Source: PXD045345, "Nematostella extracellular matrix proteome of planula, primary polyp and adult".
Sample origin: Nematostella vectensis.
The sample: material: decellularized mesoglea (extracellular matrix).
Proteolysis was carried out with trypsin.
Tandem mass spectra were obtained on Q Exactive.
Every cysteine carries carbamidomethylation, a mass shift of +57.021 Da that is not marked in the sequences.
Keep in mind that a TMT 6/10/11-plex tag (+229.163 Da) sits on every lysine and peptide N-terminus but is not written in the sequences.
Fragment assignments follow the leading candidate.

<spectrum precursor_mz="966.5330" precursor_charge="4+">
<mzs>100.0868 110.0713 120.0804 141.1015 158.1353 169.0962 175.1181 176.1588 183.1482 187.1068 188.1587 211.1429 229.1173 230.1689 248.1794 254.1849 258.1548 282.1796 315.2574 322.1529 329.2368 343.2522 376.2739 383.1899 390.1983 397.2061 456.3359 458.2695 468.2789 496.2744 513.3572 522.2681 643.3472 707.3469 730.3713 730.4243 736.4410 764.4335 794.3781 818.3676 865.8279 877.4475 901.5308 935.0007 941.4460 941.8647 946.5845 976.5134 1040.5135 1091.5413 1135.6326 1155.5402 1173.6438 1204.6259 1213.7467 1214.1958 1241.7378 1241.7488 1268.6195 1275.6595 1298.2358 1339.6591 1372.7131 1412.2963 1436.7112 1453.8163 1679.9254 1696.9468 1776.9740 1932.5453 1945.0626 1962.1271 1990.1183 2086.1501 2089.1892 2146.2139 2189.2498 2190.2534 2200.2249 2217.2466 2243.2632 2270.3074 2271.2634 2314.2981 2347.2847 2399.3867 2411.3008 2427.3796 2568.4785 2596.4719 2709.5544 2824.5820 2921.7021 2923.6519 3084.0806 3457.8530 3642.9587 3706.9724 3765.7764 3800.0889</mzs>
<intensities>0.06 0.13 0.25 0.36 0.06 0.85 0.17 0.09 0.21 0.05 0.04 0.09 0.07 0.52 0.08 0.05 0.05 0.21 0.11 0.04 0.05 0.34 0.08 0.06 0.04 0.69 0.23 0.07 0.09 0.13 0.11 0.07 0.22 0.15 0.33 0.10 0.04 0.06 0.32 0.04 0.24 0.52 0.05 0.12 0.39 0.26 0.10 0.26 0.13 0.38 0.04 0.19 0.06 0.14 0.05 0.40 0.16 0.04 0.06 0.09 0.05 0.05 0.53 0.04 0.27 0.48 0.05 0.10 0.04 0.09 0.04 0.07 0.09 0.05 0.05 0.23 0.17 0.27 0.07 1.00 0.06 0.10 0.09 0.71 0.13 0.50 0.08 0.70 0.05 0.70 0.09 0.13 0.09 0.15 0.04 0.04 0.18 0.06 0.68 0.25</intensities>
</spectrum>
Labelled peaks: Imm-F = 120.0804, y1 = 175.1181, tag ion = 230.1689, y2-CH4SO = 258.1548, internal API = 282.1796, a1 = 315.2574, y2 = 322.1529, b1 = 343.2522, internal PAID = 397.2061, b2 = 456.3359, y4-CH4SO = 458.2695, internal PAIDV = 496.2744, b3 = 513.3572, y4 = 522.2681, y6-CH4SO = 643.3472, y6 = 707.3469, y7 = 794.3781, b21 3+ = 865.8279, y8-CH4SO = 877.4475, y8 = 941.4460, b23 3+ = 941.8647, y9-CH4SO = 976.5134, y9 = 1040.5135, y10-CH4SO = 1091.5413, y10 = 1155.5402, y11-CH4SO = 1204.6259, a7 = 1213.7467, b19 2+ = 1214.1958, b7 = 1241.7488, y11 = 1268.6195, y12-CH4SO = 1275.6595, b21 2+ = 1298.2358, y12 = 1339.6591, y13-CH4SO = 1372.7131, b23 2+ = 1412.2963, y13 = 1436.7112, b9 = 1453.8163, b11-NH3 = 1679.9254, b11 = 1696.9468, b12-NH3 = 1776.9740, a14 = 1962.1271, b14 = 1990.1183, b15 = 2089.1892, b16 = 2146.2139, a17 = 2189.2498, a17 isotope = 2190.2534, b17-NH3 = 2200.2249, b17 = 2217.2466, b18 = 2314.2981, a19 = 2399.3867, b19 = 2427.3796
Leading candidate: LLGPCNKPDSRPPVVGAPIPAIDVFSGQSIM[Oxidation]R
Est. probability: 99%
Modified residues: oxidation on M31 | Elemental formula: C166[13C]8H286N44[15N]2O48S2 | Calculated mass: 3862.1003 Da | Mass error: +0.7 ppm | Bonds covered: 22 of 31 | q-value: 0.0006 | From protein: Dystroglycan 1 (NEMVEDRAFT_v1g244701, A7SEJ5)